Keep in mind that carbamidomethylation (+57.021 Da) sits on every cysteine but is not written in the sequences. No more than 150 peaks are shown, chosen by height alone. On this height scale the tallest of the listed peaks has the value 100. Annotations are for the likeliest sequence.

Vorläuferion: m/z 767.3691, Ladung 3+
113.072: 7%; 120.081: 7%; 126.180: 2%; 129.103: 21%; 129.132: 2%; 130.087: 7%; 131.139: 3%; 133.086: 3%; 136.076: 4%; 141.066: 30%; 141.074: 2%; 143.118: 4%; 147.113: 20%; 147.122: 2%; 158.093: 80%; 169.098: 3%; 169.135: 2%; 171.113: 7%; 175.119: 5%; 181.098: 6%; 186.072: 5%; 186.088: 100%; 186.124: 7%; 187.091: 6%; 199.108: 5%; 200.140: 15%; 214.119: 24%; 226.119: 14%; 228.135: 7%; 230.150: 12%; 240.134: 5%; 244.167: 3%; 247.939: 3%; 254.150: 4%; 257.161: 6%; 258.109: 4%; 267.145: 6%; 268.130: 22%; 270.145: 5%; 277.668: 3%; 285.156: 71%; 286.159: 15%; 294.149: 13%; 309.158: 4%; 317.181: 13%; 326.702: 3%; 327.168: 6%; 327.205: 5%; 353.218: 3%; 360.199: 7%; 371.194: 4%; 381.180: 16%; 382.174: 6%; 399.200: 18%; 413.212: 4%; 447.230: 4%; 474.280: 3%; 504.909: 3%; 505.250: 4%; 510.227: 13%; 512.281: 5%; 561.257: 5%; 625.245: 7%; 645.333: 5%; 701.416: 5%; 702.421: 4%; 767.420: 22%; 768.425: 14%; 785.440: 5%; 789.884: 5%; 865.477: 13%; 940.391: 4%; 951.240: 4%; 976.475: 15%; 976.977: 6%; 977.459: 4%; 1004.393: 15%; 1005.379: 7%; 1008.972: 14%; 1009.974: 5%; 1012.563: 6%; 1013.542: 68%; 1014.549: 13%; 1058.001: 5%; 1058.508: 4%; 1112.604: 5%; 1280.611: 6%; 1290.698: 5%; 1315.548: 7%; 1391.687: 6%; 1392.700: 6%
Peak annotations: imm(F) (120.081); y1-18 (129.103); y1-17 (130.087); imm(Y) (136.076); int AV-28 (143.118); y1 (147.113); a2 (158.093); int AV (171.113); b2 (186.088); int VN-28 (186.124); b2+i (187.091); int NI-28 (200.140); int VN (214.119); int NI (228.135); y2-64 (230.150); a3 (257.161); b3-18 (267.145); b3-17 (268.130); b3 (285.156); b3+i (286.159); y2 (294.149); y3-64 (317.181); int VNI (327.205); y3 (381.180); b4-17 (382.174); b4 (399.200); int FGLR (474.280); y4 (510.227); b5 (512.281); y5-64 (561.257); y5 (625.245); y8-64 (940.391); y8 (1004.393); y18^2 (1058.001); y18^2+i (1058.508); y11 (1315.548)
Leading candidate: NAVNIFGLRPVDYTDDESM[Oxidation]K [confident]
Chemical formula: C99H154N26O35S | Matched intensity: 59% | Protein match: BRCA1-associated RING domain protein 1 (BARD1, Q99728) | Residues: 521-540 | Organism: Homo sapiens | Stretches of unproven order: N1-A2, F6-R9, P10-D12, Y13-D15

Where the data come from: The sample derives from Homo sapiens. Method study testing whether an ultra-tolerant (±500 Da) Sequest database search can assign the many unmatched MS/MS spectra in shotgun proteomics as peptides carrying known or unknown modifications. A deep HEK293T cell proteome dataset, fractionated into 12 fractions each acquired twice, served as test data. Experimental condition: strain: HEK293T; material: cells; method: Q Exactive, data-dependent MS/MS. Enzyme: trypsin. How were the ions fragmented? By HCD.